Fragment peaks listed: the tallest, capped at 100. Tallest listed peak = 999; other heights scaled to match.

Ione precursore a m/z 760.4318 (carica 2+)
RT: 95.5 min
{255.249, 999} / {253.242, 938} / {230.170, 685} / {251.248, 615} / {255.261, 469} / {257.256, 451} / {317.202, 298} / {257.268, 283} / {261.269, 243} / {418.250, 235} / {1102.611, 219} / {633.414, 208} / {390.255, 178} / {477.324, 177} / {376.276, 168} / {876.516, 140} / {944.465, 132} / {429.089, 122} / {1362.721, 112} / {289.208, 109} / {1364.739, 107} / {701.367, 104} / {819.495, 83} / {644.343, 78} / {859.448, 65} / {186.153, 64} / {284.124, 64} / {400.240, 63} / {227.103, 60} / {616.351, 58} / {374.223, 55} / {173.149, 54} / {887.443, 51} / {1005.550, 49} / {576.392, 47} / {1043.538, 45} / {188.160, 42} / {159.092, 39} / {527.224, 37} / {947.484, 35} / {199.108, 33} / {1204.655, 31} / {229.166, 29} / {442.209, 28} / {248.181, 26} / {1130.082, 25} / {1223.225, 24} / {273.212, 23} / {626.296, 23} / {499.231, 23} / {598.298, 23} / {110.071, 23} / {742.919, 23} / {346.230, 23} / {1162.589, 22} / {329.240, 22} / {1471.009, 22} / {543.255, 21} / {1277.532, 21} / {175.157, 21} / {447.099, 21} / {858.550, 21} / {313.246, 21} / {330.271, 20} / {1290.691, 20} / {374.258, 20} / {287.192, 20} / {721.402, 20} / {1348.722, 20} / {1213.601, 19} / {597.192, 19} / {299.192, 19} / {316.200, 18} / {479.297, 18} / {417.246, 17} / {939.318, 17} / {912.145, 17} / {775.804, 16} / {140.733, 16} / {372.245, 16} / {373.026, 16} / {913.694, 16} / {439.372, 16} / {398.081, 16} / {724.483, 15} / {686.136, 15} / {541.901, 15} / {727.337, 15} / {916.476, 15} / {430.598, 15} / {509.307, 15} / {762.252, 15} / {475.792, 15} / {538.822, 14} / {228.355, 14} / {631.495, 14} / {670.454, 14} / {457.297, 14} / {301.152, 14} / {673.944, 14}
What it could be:
- [TMT6plex]-STPEGWGVTK[TMT6plex]	99%
Precursor error: +2.8 ppm
Bonds covered: 9 of 9
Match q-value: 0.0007
Measured neutral mass: 1518.849 Da
Specificity: one end was not made by the enzyme
Order taken from the database: none
Labelled peaks: 230.170 -> intact tag, 317.202 -> b_1+, 418.250 -> b_2+, 1102.611 -> y_8+, 633.414 -> y_4+, 390.255 -> a_2+, 477.324 -> y_2+, 376.276 -> y_1+, 876.516 -> y_6+, 944.465 -> b_7+, 289.208 -> a_1+, 701.367 -> b_5+, 819.495 -> y_5+, 644.343 -> b_4+, 859.448 -> a_6+, 284.124 -> internal PEG, 400.240 -> b_2-H2O+, 616.351 -> a_4+, 887.443 -> b_6+, 1005.550 -> y_7+, 576.392 -> y_3+, 1043.538 -> b_8+, 159.092 -> W immonium, 527.224 -> internal PEGWG, 626.296 -> internal PEGWGV, 916.476 -> a_7+

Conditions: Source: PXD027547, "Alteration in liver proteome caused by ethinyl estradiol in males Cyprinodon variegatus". Sample organism: Cyprinodon variegatus. The study asks how the synthetic estrogen ethinyl estradiol changes the liver proteome of adult male sheepshead minnow. Fish were exposed to 100 ng/L ethinyl estradiol or a DMSO solvent control for 7 days. Five pools per treatment, each of three fish, were labelled in one TMT10-plex set and split into 8 fractions. Sample conditions: run type: fraction series; material: liver; sex: male; TMT mix: 5 ethinyl estradiol 100 ng/L pools and 5 solvent control (DMSO) pools; time: 7 days exposure. The peptides come from proteins digested with trypsin. Recorded on LTQ Orbitrap Elite.